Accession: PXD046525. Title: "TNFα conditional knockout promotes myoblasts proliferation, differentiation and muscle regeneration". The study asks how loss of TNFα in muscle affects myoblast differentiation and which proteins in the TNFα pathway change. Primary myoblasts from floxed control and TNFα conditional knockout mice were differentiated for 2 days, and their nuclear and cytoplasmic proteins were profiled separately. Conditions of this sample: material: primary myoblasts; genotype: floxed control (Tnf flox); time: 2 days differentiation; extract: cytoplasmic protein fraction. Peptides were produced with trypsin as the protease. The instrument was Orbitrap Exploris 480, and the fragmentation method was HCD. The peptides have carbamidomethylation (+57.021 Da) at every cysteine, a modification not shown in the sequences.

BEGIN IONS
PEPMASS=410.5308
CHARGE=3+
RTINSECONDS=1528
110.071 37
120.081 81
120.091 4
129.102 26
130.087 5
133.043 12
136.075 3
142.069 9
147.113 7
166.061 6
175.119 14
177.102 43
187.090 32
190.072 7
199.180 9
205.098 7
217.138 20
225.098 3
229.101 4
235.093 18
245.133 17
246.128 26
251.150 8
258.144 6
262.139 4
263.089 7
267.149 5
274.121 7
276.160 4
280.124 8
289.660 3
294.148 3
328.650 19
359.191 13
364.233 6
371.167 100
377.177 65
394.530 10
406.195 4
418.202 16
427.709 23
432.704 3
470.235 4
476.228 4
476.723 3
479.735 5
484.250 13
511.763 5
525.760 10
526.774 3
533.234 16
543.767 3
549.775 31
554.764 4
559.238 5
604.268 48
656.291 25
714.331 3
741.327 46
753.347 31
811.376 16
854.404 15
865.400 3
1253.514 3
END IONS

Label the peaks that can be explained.
175.119	y1 +R
418.202	y3 +QD
533.234	y4 +D
604.268	y5 +A
741.327	y6 +H
371.167	y6^2+
854.404	y7 +I
427.709	y7^2+
484.250	y8^2+ +L
549.775	y9^2+ +M
263.089	b2 +MM
235.093	a2
364.233	internal LIH
110.071	imm(H)

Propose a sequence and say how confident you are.
MMLIHADQDR
Match confidence: 0.99

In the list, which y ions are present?
y1, y3, y4, y5, y6, y7, y8 and y9.

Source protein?
Coatomer subunit beta (Copb1, Q9JIF7), residues 195 to 204.

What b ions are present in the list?
b2.